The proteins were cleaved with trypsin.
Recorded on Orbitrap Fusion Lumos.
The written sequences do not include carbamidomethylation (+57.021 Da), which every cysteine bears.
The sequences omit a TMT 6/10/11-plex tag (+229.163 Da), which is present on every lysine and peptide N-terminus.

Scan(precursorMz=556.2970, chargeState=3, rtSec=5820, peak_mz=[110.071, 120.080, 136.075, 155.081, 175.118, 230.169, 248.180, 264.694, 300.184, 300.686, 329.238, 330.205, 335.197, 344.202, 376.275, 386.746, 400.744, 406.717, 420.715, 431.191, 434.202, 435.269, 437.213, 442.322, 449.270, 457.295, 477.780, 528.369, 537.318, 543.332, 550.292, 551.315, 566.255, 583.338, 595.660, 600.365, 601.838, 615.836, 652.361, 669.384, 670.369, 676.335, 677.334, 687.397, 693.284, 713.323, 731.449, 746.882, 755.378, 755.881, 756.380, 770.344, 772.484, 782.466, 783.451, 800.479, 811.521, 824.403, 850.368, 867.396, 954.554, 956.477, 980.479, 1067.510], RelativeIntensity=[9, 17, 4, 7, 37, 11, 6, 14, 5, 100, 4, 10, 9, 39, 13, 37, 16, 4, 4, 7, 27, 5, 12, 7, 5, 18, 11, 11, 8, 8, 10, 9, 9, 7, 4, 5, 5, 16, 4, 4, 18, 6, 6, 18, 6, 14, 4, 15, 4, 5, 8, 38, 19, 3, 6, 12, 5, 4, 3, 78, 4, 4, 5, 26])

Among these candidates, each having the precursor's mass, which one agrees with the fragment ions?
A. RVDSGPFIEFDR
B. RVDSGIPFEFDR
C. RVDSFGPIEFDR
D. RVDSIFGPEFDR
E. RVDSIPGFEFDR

The answer is E. b and y ions matched: 12 for A, 15 for B, 12 for C, 16 for D and 21 for E.

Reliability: 99%
Peak assignments:
- 300.686: b3++
- 867.396: y7
- 344.202: b4++
- 770.344: y6
- 175.118: y1
- 434.202: y7++
- 1067.510: y9
- 772.484: a5
- 687.397: b4
- 670.369: b4-NH3
- 120.080: immonium F
- 400.744: b5++
- 615.836: b9++
- 746.882: b11++
- 713.323: y5
- 800.479: b5
- 437.213: y3
- 477.780: b7++
- 230.169: cleaved tag
- 550.292: p-H2O+++
- 335.197: b4-H2O++
- 551.315: b8++
- 566.255: y4
- 155.081: internal PG
- 431.191: internal PGFE
- 583.338: b3-NH3
- 783.451: b5-NH3
- 693.284: internal PGFEFD
- 980.479: y8
- 600.365: b3
- 449.270: b6++
- 669.384: b4-H2O
- 954.554: b7
- 850.368: y7-NH3
- 782.466: b5-H2O